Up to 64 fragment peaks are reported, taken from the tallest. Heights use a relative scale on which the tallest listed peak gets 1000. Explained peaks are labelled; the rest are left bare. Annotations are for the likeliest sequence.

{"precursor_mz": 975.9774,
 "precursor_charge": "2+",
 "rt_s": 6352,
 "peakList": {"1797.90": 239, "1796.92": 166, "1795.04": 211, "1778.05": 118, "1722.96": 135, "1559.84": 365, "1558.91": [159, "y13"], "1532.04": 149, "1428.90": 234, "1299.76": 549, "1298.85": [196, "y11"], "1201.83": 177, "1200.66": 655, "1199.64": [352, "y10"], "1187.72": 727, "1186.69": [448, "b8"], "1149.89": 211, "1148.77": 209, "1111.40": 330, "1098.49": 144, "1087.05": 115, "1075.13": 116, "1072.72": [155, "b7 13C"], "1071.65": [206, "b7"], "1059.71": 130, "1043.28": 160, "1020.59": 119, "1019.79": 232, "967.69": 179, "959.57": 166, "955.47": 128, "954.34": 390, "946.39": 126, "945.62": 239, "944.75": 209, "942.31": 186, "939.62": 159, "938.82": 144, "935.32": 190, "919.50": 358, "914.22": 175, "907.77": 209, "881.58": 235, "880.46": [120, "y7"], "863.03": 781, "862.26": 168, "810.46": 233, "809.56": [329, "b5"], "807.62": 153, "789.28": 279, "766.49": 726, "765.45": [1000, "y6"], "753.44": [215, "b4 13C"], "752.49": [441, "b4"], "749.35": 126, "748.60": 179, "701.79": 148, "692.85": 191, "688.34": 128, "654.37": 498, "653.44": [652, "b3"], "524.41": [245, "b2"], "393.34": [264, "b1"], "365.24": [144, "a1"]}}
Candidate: [TMT6plex]-YMEVGYVDNTEFVR
Certainty: 99%
Calculated mass: 1949.9396 Da
Explained intensity: 29%
Bonds covered: 7 of 13
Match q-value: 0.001
Precursor neutral mass: 1949.940 Da
Order not shown by the fragments: Y6-V7, N9-R14

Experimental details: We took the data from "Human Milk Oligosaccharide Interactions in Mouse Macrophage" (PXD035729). Biological source: Mus musculus. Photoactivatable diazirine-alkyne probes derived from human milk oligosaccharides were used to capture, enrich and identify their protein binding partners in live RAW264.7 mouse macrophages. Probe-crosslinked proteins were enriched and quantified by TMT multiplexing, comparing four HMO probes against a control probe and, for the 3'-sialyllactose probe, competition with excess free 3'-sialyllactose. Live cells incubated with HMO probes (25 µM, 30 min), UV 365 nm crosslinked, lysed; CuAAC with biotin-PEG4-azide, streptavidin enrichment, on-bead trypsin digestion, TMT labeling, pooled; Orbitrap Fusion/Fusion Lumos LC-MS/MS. Experimental condition: strain: RAW 264.7; material: macrophage cells; extract: streptavidin enrichment of probe-crosslinked proteins. Proteins were cut into peptides with trypsin. Fragmentation = CID. The fragment scans are low resolution (about ±0.5 m/z).